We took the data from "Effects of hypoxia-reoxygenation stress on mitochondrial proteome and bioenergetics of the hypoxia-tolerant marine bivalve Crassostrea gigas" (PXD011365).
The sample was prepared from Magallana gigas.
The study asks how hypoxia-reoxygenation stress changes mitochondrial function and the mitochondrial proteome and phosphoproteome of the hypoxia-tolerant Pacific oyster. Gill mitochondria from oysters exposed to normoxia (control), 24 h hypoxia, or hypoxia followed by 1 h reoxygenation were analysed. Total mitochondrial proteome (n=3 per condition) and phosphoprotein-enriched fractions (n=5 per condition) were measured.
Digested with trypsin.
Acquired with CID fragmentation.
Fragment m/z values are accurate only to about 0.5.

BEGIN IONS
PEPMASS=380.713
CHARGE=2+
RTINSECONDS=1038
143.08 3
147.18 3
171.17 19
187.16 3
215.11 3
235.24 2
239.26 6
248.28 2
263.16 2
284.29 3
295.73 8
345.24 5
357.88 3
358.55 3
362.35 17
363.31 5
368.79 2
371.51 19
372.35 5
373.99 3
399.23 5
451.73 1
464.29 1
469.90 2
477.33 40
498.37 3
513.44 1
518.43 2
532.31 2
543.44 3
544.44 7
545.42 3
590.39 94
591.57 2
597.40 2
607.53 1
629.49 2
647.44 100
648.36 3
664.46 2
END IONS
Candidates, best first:
- LGLDNTK (99%)
Mods: none
Calculated mass: 759.4127 Da
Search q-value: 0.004
Precursor neutral mass: 759.411 Da
Fragment matches: y1 147.18, b2 171.17, y4 2+ 239.26, y2 248.28, b3 284.29, y5 2+ 295.73, y3-NH3 345.24, y3 362.35, y3 iso1 363.31, precursor-H2O 2+ 371.51, b4 399.23, y4 477.33, y5 590.39, y5 iso1 591.57, y6 647.44, y6 iso1 648.36